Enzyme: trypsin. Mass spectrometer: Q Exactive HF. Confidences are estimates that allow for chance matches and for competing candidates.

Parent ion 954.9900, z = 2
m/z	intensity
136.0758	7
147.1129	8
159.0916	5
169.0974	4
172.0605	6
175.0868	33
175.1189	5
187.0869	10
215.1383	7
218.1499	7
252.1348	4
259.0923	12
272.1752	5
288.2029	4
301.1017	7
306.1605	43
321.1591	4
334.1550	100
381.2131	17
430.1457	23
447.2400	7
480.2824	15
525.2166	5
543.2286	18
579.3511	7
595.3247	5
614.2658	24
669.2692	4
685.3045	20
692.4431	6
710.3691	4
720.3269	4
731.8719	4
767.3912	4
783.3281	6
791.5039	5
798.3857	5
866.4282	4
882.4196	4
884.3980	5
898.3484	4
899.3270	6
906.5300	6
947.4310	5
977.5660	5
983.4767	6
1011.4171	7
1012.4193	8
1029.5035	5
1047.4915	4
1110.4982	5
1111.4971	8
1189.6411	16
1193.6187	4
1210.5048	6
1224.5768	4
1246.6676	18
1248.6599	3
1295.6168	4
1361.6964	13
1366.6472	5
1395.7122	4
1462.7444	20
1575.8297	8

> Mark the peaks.
136.0758 (imm. Y); 147.1129 (y1); 159.0916 (imm. W); 215.1383 (int. IT); 218.1499 (y2); 306.1605 (a2); 334.1550 (b2); 381.2131 (y3); 447.2400 (b3); 480.2824 (y4); 579.3511 (y5); 595.3247 (y11^2+); 731.8719 (y14^2+); 791.5039 (y7); 906.5300 (y8); 977.5660 (y9); 1189.6411 (y11); 1246.6676 (y12); 1361.6964 (y13); 1462.7444 (y14); 1575.8297 (y15)

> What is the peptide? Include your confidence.
FWITN[+0.9840]GPDADVLVVYAK [99%]

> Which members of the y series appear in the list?
y1, y2, y3, y4, y5, y7, y8, y9, y11, y12, y13, y14 and y15.

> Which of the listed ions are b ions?
b2 and b3.

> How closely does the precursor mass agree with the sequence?
The expected m/z is 954.9907, making the error -0.8 ppm.